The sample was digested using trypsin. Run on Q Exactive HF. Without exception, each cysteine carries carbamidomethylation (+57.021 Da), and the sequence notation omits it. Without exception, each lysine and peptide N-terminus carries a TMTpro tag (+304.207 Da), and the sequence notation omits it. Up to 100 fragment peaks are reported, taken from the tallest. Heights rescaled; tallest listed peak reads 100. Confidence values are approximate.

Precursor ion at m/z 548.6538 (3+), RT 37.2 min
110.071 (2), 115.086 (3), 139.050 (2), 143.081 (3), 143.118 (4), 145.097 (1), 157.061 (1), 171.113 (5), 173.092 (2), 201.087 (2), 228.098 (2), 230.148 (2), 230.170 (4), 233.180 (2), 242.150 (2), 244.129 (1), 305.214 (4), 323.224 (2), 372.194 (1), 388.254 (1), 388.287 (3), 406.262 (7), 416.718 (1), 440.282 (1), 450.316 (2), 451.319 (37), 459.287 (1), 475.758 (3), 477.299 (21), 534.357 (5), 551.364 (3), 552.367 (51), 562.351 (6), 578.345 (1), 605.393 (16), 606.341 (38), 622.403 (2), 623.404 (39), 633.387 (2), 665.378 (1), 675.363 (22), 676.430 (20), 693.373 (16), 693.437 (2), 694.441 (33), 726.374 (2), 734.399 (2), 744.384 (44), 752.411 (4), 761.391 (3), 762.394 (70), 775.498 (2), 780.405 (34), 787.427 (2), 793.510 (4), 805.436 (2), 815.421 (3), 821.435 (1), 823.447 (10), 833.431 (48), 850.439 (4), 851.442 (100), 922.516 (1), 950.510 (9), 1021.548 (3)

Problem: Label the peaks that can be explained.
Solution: y1+ at 451.319 | y2+ at 552.367 | y3+ at 623.404 | y4+ at 694.441 | y5+ at 793.510 | b1+ at 406.262 | b2+ at 477.299 | b3+ at 606.341 | b4+ at 693.373 | b5+ at 780.405 | b6+ at 851.442 | b7+ at 950.510 | b8+ at 1021.548 | y2-H2O+ at 534.357 | y3-H2O+ at 605.393 | y4-H2O+ at 676.430 | y5-H2O+ at 775.498 | y5-H2O++ at 388.254 | b2-H2O+ at 459.287 | b4-H2O+ at 675.363 | b5-H2O+ at 762.394 | b6-H2O+ at 833.431 | a3+ at 578.345 | a4+ at 665.378 | a5+ at 752.411 | a6+ at 823.447 | a7+ at 922.516 | int(AA-CO) at 115.086 | int(AA) at 143.081 | int(AV-CO) at 143.118 | int(AT-CO) at 145.097 | int(AV) at 171.113 | int(AT) at 173.092 | int(AE) at 201.087 | int(AVA) at 242.150 | int(AAT) at 244.129 | intact tag at 305.214

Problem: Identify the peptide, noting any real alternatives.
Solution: TAESSAVAATK [firm, 99%]

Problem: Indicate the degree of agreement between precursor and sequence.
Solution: The mass error is +0.5 ppm, as the calculated m/z is 548.6535.

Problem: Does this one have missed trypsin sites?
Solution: No missed cleavages.

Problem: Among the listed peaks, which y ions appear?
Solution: y1, y2, y3, y4 and y5.

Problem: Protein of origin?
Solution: NADH dehydrogenase [ubiquinone] 1 alpha subcomplex subunit 7 (Ndufa7, F7FE81), residues 81 to 91 (other genes whose proteins hold it: 1).